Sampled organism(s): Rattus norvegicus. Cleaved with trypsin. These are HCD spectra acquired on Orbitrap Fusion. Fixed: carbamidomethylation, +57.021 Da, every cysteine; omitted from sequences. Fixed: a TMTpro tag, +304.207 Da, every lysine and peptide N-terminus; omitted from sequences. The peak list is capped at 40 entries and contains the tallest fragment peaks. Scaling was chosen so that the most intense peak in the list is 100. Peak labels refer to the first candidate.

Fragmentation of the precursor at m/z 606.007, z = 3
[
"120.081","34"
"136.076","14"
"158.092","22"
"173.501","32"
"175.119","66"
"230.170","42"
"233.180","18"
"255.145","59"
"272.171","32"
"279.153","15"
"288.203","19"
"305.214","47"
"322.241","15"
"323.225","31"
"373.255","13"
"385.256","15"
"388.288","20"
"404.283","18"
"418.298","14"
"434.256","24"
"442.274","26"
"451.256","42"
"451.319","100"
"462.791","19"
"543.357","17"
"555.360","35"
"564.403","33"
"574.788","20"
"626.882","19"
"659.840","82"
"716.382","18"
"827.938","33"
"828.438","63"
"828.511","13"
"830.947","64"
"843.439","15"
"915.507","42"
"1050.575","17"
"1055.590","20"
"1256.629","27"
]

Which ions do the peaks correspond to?
175.119 [y1] | 272.171 [y2] | 385.256 [y3] | 555.360 [y5] | 915.507 [y8] | 1256.629 [y11] | 404.283 [b1] | 451.256 [b5++] | 574.788 [b7++] | 659.840 [b9++] | 716.382 [b10++] | 158.092 [y1-NH3] | 255.145 [y2-NH3] | 543.357 [b2-NH3] | 305.214 [intact tag]

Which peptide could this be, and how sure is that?
VRPEDCSIGLLPR
P(correct): 99%
Could also be: -

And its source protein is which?
protein-tyrosine-phosphatase (Ptprt, A0ABK0M3K7), residues 1231 to 1243.

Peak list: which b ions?
b1, b5, b7, b9 and b10.

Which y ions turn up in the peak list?
y1, y2, y3, y5, y8 and y11.

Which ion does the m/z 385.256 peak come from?
m/z 385.256, ion y3, the last 3 residues (LPR), charge 1+.